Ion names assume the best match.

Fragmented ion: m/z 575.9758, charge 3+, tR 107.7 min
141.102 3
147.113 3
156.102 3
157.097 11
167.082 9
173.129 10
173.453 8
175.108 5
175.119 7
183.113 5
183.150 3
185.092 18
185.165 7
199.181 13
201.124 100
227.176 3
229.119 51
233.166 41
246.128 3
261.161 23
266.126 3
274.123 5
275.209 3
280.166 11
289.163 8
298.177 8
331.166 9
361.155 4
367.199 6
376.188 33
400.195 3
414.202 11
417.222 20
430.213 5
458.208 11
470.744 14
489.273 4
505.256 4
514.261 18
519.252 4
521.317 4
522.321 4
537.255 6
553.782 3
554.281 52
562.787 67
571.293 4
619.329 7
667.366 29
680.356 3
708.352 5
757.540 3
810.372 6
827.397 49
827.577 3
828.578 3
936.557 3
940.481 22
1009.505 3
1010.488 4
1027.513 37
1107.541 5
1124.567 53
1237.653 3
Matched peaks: 175.119 is y1, 289.163 is y2, 417.222 is y3, 554.281 is y4, 667.366 is y5, 827.397 is y6, 414.202 is y6^2, 940.481 is y7, 470.744 is y7^2, 1027.513 is y8, 514.261 is y8^2, 1124.567 is y9, 562.787 is y9^2, 1237.653 is y10, 619.329 is y10^2, 229.119 is b2, 376.188 is b3, 489.273 is b4, 400.195 is y3-NH3, 537.255 is y4-NH3, 810.372 is y6-NH3, 1009.505 is y8-H2O, 1010.488 is y8-NH3, 505.256 is y8-H2O^2, 1107.541 is y9-NH3, 553.782 is y9-H2O^2, 201.124 is a2, 157.097 is int. PS-CO, 167.082 is int. PS-H2O, 185.092 is int. PS, 199.181 is int. II-CO, 227.176 is int. II, 233.166 is int. LF-CO, 246.128 is int. LC[Carbamidomethyl]-CO, 261.161 is int. LF, 266.126 is int. HQ, 274.123 is int. LC[Carbamidomethyl], 280.166 is int. IPS-H2O, 298.177 is int. IPS, 361.155 is int. SLC[Carbamidomethyl], 458.208 is int. PSLC[Carbamidomethyl], 571.293 is int. PSLC[Carbamidomethyl]I, 708.352 is int. PSLC[Carbamidomethyl]IH
Best match: DLFIIPSLC[Carbamidomethyl]IHQNR
Confidence: confident
Alternative assignments: none found
Modified residues: carbamidomethylation on C9; Elemental formula: C77H124N22O21S; Error: +1.4 ppm; Bonds covered: 12 of 13; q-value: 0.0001; From protein: M18 family aminopeptidase (HMPREF0397_1392, D5RDV7); Neutral mass: 1724.906 Da; Order taken from the database: D1-L2

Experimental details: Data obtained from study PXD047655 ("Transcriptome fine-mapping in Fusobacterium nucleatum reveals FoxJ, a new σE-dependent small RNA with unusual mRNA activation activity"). Sample organism: Fusobacterium nucleatum subsp. nucleatum ATCC 23726. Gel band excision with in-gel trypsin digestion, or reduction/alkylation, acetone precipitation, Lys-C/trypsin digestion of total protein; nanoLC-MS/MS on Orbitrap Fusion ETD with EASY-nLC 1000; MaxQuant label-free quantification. Sample details: strain: ATCC 23726; material: cells; genome: NZ_CP028109.1. Cleaved with trypsin. For these measurements the instrument was Orbitrap Fusion and fragmentation was done by HCD.